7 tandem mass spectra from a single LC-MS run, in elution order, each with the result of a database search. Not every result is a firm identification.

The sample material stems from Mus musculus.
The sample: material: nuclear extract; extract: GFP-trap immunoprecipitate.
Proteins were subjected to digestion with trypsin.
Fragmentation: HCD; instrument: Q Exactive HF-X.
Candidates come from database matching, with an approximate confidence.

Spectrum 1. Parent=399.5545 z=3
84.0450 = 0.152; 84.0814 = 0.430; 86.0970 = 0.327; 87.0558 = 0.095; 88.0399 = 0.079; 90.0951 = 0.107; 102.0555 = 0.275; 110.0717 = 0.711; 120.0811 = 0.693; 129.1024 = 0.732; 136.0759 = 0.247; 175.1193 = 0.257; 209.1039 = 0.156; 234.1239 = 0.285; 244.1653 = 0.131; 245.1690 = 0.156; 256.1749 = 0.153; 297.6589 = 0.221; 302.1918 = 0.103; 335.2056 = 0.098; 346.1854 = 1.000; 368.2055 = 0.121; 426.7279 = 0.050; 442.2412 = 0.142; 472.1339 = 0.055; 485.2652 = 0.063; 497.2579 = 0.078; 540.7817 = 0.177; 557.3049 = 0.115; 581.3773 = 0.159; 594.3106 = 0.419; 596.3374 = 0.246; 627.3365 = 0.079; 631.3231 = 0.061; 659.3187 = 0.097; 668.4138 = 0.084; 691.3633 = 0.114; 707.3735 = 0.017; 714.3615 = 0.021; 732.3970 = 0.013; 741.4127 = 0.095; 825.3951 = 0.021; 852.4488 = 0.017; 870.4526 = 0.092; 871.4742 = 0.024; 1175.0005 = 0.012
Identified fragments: none
Leading candidate: no confident match

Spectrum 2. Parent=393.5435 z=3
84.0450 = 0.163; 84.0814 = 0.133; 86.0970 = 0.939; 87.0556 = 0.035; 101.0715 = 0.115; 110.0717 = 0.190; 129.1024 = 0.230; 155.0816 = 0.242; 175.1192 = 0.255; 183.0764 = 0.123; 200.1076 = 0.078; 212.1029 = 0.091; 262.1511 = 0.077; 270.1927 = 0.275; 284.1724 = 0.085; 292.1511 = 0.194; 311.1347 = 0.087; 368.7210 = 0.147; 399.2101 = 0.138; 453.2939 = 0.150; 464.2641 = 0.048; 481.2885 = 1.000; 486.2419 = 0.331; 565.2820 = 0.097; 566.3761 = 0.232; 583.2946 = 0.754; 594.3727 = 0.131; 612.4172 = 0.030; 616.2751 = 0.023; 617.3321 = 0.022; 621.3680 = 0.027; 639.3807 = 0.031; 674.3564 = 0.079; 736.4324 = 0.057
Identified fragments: none
Leading candidate: none found

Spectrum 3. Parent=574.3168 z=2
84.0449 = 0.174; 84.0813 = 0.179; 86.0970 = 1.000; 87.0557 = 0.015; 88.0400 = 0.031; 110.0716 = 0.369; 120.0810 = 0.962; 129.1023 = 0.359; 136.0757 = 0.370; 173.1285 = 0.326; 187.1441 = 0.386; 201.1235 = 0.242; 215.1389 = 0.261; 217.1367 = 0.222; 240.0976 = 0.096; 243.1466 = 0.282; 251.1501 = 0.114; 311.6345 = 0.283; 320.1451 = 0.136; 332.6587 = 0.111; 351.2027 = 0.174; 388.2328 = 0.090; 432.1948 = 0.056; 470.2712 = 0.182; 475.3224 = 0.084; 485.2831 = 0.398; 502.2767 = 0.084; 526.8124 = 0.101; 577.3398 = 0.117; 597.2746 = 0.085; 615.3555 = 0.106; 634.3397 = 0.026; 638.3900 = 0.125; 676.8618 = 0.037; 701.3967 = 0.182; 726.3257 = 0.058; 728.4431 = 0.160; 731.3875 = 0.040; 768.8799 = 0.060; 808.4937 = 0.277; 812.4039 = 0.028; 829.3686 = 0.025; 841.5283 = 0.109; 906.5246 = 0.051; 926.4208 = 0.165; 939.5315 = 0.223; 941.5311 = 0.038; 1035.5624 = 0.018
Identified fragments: none
Leading candidate: no peptide assigned

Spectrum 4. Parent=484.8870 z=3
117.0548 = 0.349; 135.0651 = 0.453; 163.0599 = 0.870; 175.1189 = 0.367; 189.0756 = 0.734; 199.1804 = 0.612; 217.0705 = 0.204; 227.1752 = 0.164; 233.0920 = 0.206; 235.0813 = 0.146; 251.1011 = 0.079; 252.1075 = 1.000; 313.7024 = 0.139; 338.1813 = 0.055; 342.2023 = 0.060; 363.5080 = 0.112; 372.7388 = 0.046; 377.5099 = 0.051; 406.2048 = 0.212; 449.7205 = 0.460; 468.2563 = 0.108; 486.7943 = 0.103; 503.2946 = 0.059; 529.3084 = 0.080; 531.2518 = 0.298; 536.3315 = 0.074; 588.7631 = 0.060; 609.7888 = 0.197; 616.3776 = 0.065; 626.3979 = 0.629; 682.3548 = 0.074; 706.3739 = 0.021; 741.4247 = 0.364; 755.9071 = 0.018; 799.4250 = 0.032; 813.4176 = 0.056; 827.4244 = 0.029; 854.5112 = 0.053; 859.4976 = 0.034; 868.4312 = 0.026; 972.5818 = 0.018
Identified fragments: none
Leading candidate: no peptide assigned

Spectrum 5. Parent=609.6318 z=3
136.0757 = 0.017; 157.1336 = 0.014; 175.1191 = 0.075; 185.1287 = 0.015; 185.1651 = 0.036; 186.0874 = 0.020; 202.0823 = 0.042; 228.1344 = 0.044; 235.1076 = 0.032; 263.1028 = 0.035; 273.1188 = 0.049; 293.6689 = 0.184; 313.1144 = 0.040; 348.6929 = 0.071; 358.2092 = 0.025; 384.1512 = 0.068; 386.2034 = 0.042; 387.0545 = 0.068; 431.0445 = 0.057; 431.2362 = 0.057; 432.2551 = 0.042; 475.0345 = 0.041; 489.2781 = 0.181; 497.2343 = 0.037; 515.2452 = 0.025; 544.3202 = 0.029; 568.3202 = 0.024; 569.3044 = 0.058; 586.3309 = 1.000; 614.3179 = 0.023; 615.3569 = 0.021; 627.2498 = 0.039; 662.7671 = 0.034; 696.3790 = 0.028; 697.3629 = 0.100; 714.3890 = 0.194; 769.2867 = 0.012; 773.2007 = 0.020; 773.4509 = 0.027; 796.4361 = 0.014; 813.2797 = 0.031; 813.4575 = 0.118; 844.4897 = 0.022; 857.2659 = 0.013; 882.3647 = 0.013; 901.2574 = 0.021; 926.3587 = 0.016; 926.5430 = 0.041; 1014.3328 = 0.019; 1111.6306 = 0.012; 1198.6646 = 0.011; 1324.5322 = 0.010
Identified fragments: none
Leading candidate: unidentified

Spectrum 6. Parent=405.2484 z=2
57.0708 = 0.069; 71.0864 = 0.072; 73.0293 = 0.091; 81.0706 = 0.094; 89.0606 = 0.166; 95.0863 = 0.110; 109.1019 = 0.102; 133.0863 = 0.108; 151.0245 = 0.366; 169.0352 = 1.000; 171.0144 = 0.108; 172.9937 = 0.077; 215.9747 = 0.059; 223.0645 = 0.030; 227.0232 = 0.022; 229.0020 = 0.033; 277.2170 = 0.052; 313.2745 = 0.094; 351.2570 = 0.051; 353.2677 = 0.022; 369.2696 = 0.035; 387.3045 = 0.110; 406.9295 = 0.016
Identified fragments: none
Leading candidate: unknown

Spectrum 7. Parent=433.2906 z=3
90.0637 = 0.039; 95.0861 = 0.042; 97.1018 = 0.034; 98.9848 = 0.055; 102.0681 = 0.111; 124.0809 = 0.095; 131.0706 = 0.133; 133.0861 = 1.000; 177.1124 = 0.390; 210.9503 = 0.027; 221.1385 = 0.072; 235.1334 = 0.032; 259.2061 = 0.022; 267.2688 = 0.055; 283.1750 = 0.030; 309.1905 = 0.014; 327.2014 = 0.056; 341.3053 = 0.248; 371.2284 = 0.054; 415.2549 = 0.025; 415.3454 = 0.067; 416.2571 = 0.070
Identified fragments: none
Leading candidate: not identified